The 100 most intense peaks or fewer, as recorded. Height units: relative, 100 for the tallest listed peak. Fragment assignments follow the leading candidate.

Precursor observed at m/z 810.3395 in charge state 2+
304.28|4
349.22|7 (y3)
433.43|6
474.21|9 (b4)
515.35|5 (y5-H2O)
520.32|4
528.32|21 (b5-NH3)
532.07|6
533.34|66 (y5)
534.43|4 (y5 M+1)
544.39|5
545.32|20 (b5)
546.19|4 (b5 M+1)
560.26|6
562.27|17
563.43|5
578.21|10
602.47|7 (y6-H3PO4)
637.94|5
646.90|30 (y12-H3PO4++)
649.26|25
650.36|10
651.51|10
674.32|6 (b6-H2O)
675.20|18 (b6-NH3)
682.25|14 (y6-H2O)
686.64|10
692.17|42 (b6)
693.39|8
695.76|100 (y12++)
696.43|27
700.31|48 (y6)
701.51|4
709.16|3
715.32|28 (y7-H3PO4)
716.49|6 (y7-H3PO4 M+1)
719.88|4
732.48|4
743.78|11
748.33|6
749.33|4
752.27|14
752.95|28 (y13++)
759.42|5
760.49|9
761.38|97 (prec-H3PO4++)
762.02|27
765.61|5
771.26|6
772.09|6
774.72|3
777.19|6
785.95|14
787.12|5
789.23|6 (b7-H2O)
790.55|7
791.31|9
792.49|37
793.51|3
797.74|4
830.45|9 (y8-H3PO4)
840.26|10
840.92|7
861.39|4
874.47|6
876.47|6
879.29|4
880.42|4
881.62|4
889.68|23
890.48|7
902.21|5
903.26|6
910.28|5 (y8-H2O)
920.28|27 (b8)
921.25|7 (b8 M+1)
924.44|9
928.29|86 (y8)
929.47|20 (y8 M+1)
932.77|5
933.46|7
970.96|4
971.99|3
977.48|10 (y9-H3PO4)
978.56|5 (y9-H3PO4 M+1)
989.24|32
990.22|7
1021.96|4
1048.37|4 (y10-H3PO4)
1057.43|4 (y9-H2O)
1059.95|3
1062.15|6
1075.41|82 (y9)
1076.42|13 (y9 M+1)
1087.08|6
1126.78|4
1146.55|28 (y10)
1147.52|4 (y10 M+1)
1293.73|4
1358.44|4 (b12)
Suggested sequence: DNPFAFDLS[+79.9663]PSSSR (prob. 0.99)
Chemical formula: C67H99N18O27P
Share of listed intensity explained: 62%
Bonds covered: 9 of 13
Neutral mass: 1618.664 Da

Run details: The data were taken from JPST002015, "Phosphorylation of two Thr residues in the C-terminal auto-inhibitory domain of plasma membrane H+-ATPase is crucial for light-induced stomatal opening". The sample originates from Arabidopsis thaliana. Sample conditions: material: guard cell protoplasts; extract: phosphopeptides (HAMMOC enrichment). Digestion was done with trypsin. Acquisition was done on LTQ Orbitrap. Expect fragment mass errors of up to 0.5 m/z.